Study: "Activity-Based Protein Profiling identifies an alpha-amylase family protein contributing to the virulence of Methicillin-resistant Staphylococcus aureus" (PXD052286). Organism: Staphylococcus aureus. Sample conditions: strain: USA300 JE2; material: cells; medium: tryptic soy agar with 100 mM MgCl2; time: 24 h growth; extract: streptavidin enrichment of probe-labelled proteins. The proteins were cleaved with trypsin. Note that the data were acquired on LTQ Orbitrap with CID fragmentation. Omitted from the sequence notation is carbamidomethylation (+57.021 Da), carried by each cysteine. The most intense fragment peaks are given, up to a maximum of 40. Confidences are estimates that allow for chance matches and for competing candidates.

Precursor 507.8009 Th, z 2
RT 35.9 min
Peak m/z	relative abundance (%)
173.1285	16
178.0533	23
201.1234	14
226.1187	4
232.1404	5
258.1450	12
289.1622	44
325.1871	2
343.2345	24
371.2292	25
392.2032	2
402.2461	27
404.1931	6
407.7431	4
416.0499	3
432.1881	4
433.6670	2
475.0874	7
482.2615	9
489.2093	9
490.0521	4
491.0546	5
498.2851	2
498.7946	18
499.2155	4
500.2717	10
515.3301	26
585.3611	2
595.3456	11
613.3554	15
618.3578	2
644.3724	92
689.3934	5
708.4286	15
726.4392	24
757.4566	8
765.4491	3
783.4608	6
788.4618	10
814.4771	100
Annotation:
y2	232.1404
y3	289.1622
y4	402.2461
y5	515.3301
y6	644.3724
y7	757.4566
y8	814.4771
y8++	407.7431
b2	201.1234
b3	258.1450
b4	371.2292
b5	500.2717
b6	613.3554
b7	726.4392
b8	783.4608
b5-H2O	482.2615
b6-H2O	595.3456
b7-H2O	708.4286
b8-H2O	765.4491
a2	173.1285
a4	343.2345
a6	585.3611
p-H2O++	498.7946
Likeliest peptide: SLGIEILGGR
Reliability: secure, 99%
Formula: C44H79N13O14; Calculated mass: 1013.5869 Da; Precursor error: +0.3 ppm; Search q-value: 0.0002